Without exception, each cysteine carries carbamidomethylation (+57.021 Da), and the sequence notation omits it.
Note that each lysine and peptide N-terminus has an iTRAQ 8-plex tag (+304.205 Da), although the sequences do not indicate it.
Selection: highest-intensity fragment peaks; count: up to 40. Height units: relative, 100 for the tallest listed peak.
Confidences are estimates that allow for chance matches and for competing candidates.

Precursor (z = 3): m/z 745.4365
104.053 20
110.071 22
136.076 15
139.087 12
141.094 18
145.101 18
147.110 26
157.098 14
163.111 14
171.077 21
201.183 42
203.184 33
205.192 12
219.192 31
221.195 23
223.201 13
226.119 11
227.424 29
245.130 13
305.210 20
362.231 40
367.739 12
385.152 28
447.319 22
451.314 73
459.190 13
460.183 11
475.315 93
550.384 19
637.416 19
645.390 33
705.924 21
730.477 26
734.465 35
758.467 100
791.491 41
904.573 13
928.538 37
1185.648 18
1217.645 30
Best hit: GIP(ox)GLP(ox)GMTGILGPSVK
Conf.: 0.75
Next best: anything else (confidence 0.25)
Explained peaks: immonium M (104.053), internal-P(ox)G (171.077), whole tag (305.210), b1 (362.231), y4++ (367.739), a2 (447.319), y1 (451.314), internal-P(ox)GMTG (460.183), b2 (475.315), y2 (550.384), y3 (637.416), b4 (645.390), a5 (730.477), y4 (734.465), b5 (758.467), y5 (791.491), y6 (904.573), b7 (928.538), b10 (1217.645)

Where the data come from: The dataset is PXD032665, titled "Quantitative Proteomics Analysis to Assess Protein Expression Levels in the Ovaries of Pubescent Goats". The sample is from Capra hircus. Conditions of this sample: strain: Anhui white goat; material: ovary; itraq mix: prepubertal and pubertal ovaries. Digestion was done with trypsin. The peptides were measured on Q Exactive HF.